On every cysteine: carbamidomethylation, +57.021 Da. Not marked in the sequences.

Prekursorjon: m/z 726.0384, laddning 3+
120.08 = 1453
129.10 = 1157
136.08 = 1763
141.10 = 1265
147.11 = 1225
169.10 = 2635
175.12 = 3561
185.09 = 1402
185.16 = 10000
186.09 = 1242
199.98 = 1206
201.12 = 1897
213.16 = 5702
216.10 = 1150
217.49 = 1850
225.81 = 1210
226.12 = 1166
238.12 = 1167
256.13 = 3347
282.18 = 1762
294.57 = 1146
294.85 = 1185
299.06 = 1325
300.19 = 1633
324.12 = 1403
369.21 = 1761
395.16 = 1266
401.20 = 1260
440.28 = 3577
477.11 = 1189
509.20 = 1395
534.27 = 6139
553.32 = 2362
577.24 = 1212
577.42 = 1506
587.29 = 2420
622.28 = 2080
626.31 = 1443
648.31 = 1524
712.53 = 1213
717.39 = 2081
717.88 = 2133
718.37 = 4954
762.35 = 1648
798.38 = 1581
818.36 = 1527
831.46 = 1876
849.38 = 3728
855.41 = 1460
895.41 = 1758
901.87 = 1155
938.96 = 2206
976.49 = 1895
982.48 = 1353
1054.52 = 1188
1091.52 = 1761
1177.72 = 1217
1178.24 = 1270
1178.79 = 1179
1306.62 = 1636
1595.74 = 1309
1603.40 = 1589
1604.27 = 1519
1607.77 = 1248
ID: VLSPALSTTSQK(gg)SNNPFDR
Estimated confidence: almost certain
Competing matches: none
Modified residues: a diglycine remnant of ubiquitin on K12; Calculated monoisotopic mass: 2175.0920 Da; Intensity explained: 43%; Bond coverage: 10 of 18; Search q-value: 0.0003; Protein's organism: Phaffia rhodozyma
Identified fragments: 120.08 is immonium F, 175.12 is y_1, 185.16 is a_2, 213.16 is b_2, 238.12 is int. SPA-18, 256.13 is int. SPA, 282.18 is b_3-18, 300.19 is b_3, 369.21 is int. LSPA, 534.27 is y_4, 626.31 is y_16(3+), 648.31 is y_5, 762.35 is y_6, 798.38 is y_13(2+), 849.38 is y_7, 938.96 is y_16(2+), 982.48 is y_17(2+), 1091.52 is y_8, 1306.62 is y_10, 1595.74 is y_13

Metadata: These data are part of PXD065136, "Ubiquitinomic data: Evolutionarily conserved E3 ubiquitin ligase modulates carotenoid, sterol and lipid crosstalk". The sample material stems from Phaffia rhodozyma. Sample details: strain: CBS 6938; material: cells; time: 12 h culture; extract: K-ε-GG ubiquitin remnant peptide enrichment. Protein cleavage by trypsin. Acquired on Q Exactive HF-X with HCD.